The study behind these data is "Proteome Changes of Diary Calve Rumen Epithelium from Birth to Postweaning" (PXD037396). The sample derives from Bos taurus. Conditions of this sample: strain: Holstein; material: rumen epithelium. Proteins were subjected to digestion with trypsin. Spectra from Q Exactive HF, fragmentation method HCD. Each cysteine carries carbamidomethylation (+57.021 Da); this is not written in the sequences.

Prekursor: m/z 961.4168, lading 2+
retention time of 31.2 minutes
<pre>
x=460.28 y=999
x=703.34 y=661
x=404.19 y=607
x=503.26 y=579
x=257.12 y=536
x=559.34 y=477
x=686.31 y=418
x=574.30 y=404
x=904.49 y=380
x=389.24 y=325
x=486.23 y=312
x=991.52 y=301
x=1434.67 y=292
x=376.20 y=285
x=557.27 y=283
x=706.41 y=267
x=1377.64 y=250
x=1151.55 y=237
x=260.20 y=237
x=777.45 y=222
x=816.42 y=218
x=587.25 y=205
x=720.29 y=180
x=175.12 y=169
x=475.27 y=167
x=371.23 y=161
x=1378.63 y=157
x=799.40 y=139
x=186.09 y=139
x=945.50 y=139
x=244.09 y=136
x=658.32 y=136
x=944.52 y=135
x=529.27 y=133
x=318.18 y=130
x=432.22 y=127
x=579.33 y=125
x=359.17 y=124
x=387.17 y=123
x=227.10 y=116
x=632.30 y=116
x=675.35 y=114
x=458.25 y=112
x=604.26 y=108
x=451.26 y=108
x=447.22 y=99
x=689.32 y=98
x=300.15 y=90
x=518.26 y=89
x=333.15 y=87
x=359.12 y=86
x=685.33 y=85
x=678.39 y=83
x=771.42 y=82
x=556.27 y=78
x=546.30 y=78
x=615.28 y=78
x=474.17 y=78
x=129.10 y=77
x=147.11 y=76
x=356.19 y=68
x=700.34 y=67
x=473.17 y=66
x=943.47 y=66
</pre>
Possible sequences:
* DQDEGPECSPEVQYIR | 99%
Elemental formula: C79H120N22O32S | Precursor error: +1.6 ppm | Bond coverage: 11 of 15 | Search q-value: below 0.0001 | Taxon: Bos taurus | Residues whose order the peaks leave open: D1-Q2, P6-E7, P10-E11, Y14-I15
Labelled peaks:
<pre>
x=460.28 y=999 "?"
x=703.34 y=661 "?"
x=404.19 y=607 "?"
x=503.26 y=579 "?"
x=257.12 y=536 "?"
x=559.34 y=477 "?"
x=686.31 y=418 "?"
x=574.30 y=404 "?"
x=904.49 y=380 "y7"
x=389.24 y=325 "?"
x=486.23 y=312 "?"
x=991.52 y=301 "y8"
x=1434.67 y=292 "y12"
x=376.20 y=285 "?"
x=557.27 y=283 "?"
x=706.41 y=267 "?"
x=1377.64 y=250 "y11"
x=1151.55 y=237 "y9"
x=260.20 y=237 "?"
x=777.45 y=222 "?"
x=816.42 y=218 "?"
x=587.25 y=205 "?"
x=720.29 y=180 "?"
x=175.12 y=169 "y1"
x=475.27 y=167 "?"
x=371.23 y=161 "?"
x=1378.63 y=157 "?"
x=799.40 y=139 "?"
x=186.09 y=139 "?"
x=945.50 y=139 "?"
x=244.09 y=136 "b2"
x=658.32 y=136 "?"
x=944.52 y=135 "?"
x=529.27 y=133 "?"
x=318.18 y=130 "?"
x=432.22 y=127 "?"
x=579.33 y=125 "y4"
x=359.17 y=124 "?"
x=387.17 y=123 "?"
x=227.10 y=116 "?"
x=632.30 y=116 "?"
x=675.35 y=114 "?"
x=458.25 y=112 "?"
x=604.26 y=108 "?"
x=451.26 y=108 "y3"
x=447.22 y=99 "?"
x=689.32 y=98 "y11^2+"
x=300.15 y=90 "?"
x=518.26 y=89 "?"
x=333.15 y=87 "?"
x=359.12 y=86 "b3"
x=685.33 y=85 "?"
x=678.39 y=83 "y5"
x=771.42 y=82 "?"
x=556.27 y=78 "?"
x=546.30 y=78 "?"
x=615.28 y=78 "?"
x=474.17 y=78 "?"
x=129.10 y=77 "?"
x=147.11 y=76 "?"
x=356.19 y=68 "?"
x=700.34 y=67 "?"
x=473.17 y=66 "?"
x=943.47 y=66 "?"
</pre>